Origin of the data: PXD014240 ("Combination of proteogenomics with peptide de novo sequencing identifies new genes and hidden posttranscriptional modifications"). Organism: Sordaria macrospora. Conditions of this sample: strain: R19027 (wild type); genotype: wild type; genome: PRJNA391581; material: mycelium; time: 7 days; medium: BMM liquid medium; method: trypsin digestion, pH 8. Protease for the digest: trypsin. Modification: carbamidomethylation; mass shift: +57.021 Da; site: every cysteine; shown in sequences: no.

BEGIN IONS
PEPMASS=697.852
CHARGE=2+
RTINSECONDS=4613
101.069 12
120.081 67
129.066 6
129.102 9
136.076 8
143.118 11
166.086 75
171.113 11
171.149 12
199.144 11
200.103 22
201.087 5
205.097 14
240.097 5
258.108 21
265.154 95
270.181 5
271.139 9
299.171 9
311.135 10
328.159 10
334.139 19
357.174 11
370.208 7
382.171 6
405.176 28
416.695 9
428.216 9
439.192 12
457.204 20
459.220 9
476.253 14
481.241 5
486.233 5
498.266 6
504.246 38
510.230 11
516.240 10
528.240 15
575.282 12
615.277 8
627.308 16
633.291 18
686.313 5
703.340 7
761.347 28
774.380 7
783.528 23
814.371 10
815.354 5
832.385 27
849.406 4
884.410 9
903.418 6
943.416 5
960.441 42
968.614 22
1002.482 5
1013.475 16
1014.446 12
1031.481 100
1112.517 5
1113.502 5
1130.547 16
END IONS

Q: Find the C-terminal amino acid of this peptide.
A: That is phenylalanine (F).

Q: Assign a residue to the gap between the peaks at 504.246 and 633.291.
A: Delta = 129.045; match: glutamate (E) (residue mass 129.043).

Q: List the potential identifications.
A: FGEAVEQAQAVVF 99%

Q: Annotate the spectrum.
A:
ion	m/z
b10	1031.481
y2	265.154
y1	166.086
immonium F	120.081
b9	960.441
b5	504.246
b4	405.176
b7	761.347
b8	832.385
int. QA	200.103
int. EQ	258.108
int. EQAQ	457.204
b3	334.139
b6	633.291
b10-18	1013.475
b11	1130.547
a5	476.253
b2	205.097
b10-17	1014.446
immonium Q	101.069
int. VV-28	171.149
int. VV	199.144
int. VEQ	357.174
int. AV-28	143.118
int. AV	171.113
int. QAQ	328.159
b8-18	814.371
int. QAV	299.171
int. AVEQ	428.216
int. AQA	271.139
b6-18	615.277
int. AQAV	370.208
int. EA	201.087
int. EQ-18	240.097
b5-18	486.233
int. AVV	270.181
b9-17	943.416
b8-17	815.354

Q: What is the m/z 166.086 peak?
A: Peak at m/z 166.086, assigned y1: the last residue (F), charge 1+.

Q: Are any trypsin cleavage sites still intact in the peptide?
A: Missed sites: 0.

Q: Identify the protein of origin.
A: Uncharacterized protein (SMACR_05988, A0A8S8ZXA1), residues 224 to 236.

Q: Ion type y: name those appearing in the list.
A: y1 and y2.